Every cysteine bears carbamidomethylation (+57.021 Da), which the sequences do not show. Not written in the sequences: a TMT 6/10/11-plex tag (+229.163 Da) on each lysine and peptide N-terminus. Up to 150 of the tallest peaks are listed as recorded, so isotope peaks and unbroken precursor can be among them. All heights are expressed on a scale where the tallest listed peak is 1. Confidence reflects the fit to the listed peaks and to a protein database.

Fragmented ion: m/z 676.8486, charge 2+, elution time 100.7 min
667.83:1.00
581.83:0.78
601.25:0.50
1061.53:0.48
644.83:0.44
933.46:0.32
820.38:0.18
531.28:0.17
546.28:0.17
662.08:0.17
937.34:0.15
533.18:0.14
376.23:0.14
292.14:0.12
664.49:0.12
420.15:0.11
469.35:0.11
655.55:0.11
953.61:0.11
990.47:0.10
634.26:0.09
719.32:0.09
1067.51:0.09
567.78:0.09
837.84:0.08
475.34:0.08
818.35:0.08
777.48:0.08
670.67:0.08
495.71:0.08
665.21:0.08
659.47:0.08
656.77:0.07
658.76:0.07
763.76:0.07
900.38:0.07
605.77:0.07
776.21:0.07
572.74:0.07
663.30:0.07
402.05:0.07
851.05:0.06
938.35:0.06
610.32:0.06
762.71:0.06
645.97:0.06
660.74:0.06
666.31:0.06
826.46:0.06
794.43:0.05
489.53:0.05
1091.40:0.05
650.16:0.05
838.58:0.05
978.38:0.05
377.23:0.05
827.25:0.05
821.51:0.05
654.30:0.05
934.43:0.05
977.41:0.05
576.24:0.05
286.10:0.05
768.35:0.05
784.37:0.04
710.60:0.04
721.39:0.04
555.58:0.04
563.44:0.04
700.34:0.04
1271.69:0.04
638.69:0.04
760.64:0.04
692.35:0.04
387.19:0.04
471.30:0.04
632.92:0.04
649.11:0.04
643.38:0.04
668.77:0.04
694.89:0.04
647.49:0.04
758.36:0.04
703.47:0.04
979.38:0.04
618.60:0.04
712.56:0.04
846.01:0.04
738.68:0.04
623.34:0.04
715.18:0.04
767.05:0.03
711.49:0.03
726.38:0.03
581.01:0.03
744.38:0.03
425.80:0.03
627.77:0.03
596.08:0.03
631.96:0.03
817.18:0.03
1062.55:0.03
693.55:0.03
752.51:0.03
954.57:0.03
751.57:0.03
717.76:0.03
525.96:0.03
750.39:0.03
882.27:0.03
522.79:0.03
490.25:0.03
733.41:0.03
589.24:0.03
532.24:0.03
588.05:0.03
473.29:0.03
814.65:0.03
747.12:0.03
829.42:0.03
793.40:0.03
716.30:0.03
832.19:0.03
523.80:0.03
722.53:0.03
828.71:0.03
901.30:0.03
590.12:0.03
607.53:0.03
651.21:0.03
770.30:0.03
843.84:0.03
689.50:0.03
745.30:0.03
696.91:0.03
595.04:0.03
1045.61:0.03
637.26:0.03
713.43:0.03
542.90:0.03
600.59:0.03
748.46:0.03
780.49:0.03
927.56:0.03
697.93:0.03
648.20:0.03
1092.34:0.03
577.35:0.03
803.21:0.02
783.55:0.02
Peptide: AGLYGEIGATGD - high, 99%
Modified residues: only the fixed ones
Molecular formula: C56[13C]4H94N13[15N]O21
Calculated mass: 1351.6823 Da
Precursor error: +0.3 ppm
Bond coverage: 6 of 11
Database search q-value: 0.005
From protein: Collagen alpha-2(IV) chain (COL4A2, P08572)
Protein's organism: Homo sapiens
Measured neutral mass: 1351.683 Da
Cleavage: one end was not made by the enzyme
Peak assignments: 292.14 y3+, 420.15 y5+, 471.30 b3+, 533.18 y6+, 634.26 b4+, 667.83 prec-H2O++, 719.32 y8+, 820.38 b6+, 821.51 b6+ isotope, 933.46 b7+, 934.43 b7+ isotope, 977.41 y10-H2O+, 990.47 b8+, 1061.53 b9+, 1062.55 b9+ isotope

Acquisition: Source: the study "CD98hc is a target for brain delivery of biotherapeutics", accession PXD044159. Sample species: Homo sapiens. The sample was digested using trypsin. MS instrument: Orbitrap Fusion | fragmentation: CID. Fragment m/z values are accurate only to about 0.5.